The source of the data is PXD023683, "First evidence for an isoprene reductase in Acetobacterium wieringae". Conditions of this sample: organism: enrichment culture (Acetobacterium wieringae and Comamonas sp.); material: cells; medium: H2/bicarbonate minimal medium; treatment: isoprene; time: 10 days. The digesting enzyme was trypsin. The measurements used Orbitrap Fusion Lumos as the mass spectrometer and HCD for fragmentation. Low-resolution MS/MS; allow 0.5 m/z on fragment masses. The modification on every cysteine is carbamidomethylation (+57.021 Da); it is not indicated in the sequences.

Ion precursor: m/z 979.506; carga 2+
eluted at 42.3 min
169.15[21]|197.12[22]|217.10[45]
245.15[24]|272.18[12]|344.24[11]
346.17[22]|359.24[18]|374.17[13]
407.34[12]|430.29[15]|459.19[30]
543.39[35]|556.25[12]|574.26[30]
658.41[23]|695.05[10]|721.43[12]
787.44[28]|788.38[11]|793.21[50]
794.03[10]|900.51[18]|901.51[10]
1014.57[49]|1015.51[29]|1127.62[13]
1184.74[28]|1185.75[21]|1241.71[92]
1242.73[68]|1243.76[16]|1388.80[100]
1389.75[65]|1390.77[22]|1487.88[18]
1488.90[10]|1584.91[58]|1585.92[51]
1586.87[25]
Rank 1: MIEPVFGGINLEDIASPR (0.99)
Theoretical neutral mass: 1956.9979 Da
Explained intensity: 81%
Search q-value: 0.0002
Neutral mass: 1956.997 Da
What each peak is:
169.15[21] (?)|197.12[22] (?)|217.10[45] (a2+)
245.15[24] (b2+)|272.18[12] (y2+)|344.24[11] (?)
346.17[22] (a3+)|359.24[18] (y3+)|374.17[13] (b3+)
407.34[12] (?)|430.29[15] (y4+)|459.19[30] (?)
543.39[35] (y5+)|556.25[12] (?)|574.26[30] (?)
658.41[23] (y6+)|695.05[10] (y13++)|721.43[12] (?)
787.44[28] (y7+)|788.38[11] (y7+ isotope)|793.21[50] (y15++)
794.03[10] (?)|900.51[18] (y8+)|901.51[10] (y8+ isotope)
1014.57[49] (y9+)|1015.51[29] (y9+ isotope)|1127.62[13] (y10+)
1184.74[28] (y11+)|1185.75[21] (y11+ isotope)|1241.71[92] (y12+)
1242.73[68] (y12+ isotope)|1243.76[16] (?)|1388.80[100] (y13+)
1389.75[65] (y13+ isotope)|1390.77[22] (?)|1487.88[18] (y14+)
1488.90[10] (y14+ isotope)|1584.91[58] (y15+)|1585.92[51] (y15+ isotope)
1586.87[25] (?)